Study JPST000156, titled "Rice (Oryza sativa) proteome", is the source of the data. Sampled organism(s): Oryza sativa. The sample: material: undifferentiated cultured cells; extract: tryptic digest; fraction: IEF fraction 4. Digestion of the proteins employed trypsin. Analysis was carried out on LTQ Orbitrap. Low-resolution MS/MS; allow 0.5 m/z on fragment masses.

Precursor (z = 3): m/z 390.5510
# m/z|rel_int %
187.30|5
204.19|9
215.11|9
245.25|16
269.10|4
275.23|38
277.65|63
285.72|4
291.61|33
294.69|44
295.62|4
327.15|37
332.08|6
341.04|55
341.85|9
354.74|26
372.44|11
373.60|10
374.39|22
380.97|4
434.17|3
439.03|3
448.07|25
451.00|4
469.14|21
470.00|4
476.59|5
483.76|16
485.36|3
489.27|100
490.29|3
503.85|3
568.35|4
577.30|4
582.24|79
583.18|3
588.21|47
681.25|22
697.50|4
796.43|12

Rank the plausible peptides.
  MHSLIVDVAGK, probability 99%

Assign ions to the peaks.
y2 = 204.19, y5++ = 245.25, b2 = 269.10, y3 = 275.23, y6-H2O++ = 285.72, b5++ = 291.61, y6++ = 294.69, b6++ = 341.04, y4 = 374.39, b8++ = 448.07, b4 = 469.14, b4 13C = 470.00, b9++ = 483.76, y5 = 489.27, y5 13C = 490.29, b5 = 582.24, b5 13C = 583.18, y6 = 588.21, b6 = 681.25, b7 = 796.43

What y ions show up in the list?
y2, y3, y4, y5 and y6.

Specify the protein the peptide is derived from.
2-oxoglutarate-dependent dioxygenase DAO (DAO, Q7XKU5), residues 124 to 134 (other genes whose proteins hold it: 1).